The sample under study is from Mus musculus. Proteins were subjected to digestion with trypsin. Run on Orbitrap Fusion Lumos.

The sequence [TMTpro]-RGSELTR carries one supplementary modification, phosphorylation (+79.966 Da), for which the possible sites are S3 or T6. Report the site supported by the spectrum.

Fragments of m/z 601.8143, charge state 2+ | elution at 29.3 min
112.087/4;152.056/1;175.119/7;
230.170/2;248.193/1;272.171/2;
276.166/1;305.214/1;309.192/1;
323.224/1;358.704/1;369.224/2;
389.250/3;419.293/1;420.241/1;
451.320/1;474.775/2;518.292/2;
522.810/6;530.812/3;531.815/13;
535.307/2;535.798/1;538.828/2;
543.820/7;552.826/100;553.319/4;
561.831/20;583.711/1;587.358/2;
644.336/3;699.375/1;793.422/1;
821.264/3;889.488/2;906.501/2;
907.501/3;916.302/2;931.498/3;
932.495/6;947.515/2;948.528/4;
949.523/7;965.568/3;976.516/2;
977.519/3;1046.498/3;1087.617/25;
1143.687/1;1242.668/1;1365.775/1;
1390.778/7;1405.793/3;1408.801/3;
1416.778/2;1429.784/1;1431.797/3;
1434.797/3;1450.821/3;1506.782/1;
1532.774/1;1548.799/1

Result: site S3, [TMTpro]-RGS[Phospho]ELTR. The assignment to S3 agrees with y2 at 276.166, y3 at 389.250 and y4 at 518.292, while the assignment to T6 does not.

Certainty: 99%
Fragment ions: 552.826 is precursor-H3PO4++, 175.119 is y1, 112.087 is immonium R-NH3, 389.250 is y3, 644.336 is y6-H3PO4, 587.358 is b3-H3PO4, 518.292 is y4, 305.214 is cleaved tag, 358.704 is b4-H3PO4++, 276.166 is y2